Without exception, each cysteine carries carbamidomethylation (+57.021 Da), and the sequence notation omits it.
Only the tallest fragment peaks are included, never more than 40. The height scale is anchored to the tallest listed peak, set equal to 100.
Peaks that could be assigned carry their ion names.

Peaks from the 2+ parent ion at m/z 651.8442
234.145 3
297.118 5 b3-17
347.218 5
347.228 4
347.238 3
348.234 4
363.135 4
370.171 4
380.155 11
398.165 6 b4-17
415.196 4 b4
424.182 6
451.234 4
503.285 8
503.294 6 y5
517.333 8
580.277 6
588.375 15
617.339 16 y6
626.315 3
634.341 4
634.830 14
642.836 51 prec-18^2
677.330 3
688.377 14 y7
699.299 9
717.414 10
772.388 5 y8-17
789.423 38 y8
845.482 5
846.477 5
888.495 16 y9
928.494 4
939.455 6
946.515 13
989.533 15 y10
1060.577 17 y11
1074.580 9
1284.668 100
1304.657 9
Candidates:
1. QNATVTANASGIR (firm)
Modifications: none | Elemental formula: C52H91N19O20 | Monoisotopic mass: 1301.6688 Da | Precursor mass error: +3.9 ppm | Share of listed intensity explained: 41% | Observed mass: 1301.674 Da | Order not fixed by the main ion series: Q1-N2, A9-R13
Likely also present: QTQTQEAGIISK, 2+, precursor 652.35. Ions: 234.145 (y2), 347.228 (y3), 517.333 (y5), 588.375 (y6), 717.414 (y7), 1074.580 (y10)

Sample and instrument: This one is from Brucella abortus. The sample: material: cell lysate; extract: Strep-tag affinity pull-down of MpcA (MagStrep XT beads). enzyme=trypsin. Mass spectrometer used: timsTOF Pro.